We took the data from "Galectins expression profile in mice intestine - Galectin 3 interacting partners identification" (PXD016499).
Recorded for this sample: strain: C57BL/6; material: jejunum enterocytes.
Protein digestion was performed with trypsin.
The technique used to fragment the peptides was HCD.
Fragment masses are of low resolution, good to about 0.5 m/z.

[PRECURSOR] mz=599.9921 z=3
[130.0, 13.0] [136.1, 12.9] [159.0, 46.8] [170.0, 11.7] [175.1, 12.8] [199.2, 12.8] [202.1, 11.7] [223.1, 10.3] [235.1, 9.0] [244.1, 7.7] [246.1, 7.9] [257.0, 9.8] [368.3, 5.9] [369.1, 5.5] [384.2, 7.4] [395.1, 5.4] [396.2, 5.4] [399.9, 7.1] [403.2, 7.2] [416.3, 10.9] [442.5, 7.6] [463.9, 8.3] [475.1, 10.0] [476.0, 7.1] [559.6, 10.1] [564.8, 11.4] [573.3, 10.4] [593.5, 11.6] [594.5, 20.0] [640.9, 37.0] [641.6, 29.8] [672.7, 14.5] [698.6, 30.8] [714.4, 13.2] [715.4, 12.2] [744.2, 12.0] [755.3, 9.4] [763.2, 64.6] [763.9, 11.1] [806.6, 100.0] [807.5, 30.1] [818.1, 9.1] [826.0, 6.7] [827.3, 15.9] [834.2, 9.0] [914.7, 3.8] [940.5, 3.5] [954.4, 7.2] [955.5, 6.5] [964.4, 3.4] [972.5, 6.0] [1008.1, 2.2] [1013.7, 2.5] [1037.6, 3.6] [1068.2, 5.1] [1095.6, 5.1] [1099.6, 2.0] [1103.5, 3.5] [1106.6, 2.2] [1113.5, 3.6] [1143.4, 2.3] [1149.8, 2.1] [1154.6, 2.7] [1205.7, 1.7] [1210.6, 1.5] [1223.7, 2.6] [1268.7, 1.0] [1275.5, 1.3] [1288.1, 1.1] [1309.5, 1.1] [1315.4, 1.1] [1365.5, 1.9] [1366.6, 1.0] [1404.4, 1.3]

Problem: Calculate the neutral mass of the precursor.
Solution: The expression (m/z − 1.00728) × 3 evaluates to 1796.954 Da.

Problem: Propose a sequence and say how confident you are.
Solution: WSEDSRPLLGQLLQR
How sure: 0.99

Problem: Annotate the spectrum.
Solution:
806.6 → y14++
763.2 → y13++
159.0 → imm W
640.9 → y11++
698.6 → y12++
827.3 → y7
714.4 → y6
175.1 → y1
744.2 → b6-NH3
202.1 → b3++
416.3 → y3
246.1 → a2
954.4 → b8-NH3
403.2 → b3
1037.6 → y9
940.5 → y8

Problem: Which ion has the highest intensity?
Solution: Peak at m/z 806.6, assigned y14++: the last 14 residues (SEDSRPLLGQLLQR), charge 2+.